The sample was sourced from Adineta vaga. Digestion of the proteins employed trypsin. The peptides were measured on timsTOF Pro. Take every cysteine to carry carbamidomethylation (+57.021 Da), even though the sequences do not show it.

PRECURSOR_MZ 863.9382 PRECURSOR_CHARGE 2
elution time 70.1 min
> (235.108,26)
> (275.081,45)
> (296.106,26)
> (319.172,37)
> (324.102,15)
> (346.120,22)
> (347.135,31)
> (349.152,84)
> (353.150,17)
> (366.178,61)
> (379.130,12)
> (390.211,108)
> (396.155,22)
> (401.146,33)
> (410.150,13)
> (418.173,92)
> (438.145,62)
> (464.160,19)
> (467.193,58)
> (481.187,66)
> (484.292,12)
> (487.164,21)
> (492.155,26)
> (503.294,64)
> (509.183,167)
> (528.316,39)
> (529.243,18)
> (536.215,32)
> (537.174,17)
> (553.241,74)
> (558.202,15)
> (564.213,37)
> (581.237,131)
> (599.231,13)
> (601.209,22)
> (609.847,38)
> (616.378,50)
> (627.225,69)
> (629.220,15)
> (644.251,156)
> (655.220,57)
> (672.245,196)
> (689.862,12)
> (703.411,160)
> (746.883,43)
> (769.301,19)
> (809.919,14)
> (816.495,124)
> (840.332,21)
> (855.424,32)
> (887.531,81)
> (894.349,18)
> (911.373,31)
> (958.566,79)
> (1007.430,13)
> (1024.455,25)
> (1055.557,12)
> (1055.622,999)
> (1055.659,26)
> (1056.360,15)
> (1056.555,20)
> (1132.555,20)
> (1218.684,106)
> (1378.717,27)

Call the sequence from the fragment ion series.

The neutral mass of the precursor (m/z 863.9382, 2+) is 1725.862 Da.

y series | from C-terminus | start H2O + H+ (19.018):
y? 319.172: +300.154 = residues left unassigned
y? 390.211: +71.039 = A
y? 503.294: +113.083 = L/I
y? 616.378: +113.084 = L/I
y? 703.411: +87.033 = S
y? 816.495: +113.084 = L/I
y? 887.531: +71.036 = A
y? 958.566: +71.035 = A
y? 1055.622: +97.056 = P
y? 1218.684: +163.062 = Y
y? 1378.717: +160.033 = C(+57.02)
MH+ - last y ion: 348.15 = residues left unassigned

b ladder, starting at 1.007 for a proton, read from the N-terminus:
b2 235.108: +234.101 = tentatively A + Y, or F + S, or H + P, order unknown
b3 349.152: +114.044 = N
b4 509.183: +160.031 = C(+57.02)
b5 672.245: +163.062 = Y
b6 769.301: +97.056 = P
b7 840.332: +71.031 = A
b8 911.373: +71.041 = A
b9 1024.455: +113.082 = L/I

What the steps support is (234.101 Da)NCYPAALSLLA(300.154 Da); they leave the rest open. Any L could be I.

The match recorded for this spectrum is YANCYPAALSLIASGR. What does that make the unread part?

234.101 = YA (calculated 234.100)
300.154 = SGR (calculated 300.155)
Peptide mass: 1725.851 Da (calculated).

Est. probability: 99%
Identified fragments: 1055.622: y11+; 672.245: b5+; 509.183: b4+; 703.411: y7+; 644.251: a5+; 816.495: y8+; 390.211: y4+; 1218.684: y12+; 349.152: b3+; 887.531: y9+; 958.566: y10+; 481.187: a4+; 503.294: y5+; 438.145: int NCY; 655.220: b5-NH3+; 616.378: y6+; 275.081: int NC; 746.883: y14++; 528.316: y11++; 609.847: y12++; 319.172: y3+; 855.424: precursor-NH3++; 911.373: b8+; 1378.717: y13+; 492.155: b4-NH3+; 235.108: b2+; 296.106: int CY-CO; 1024.455: b9+; 346.120: int ANC; 840.332: b7+; 769.301: b6+; 894.349: b8-NH3+; 324.102: int CY; 1007.430: b9-NH3+; 689.862: y13++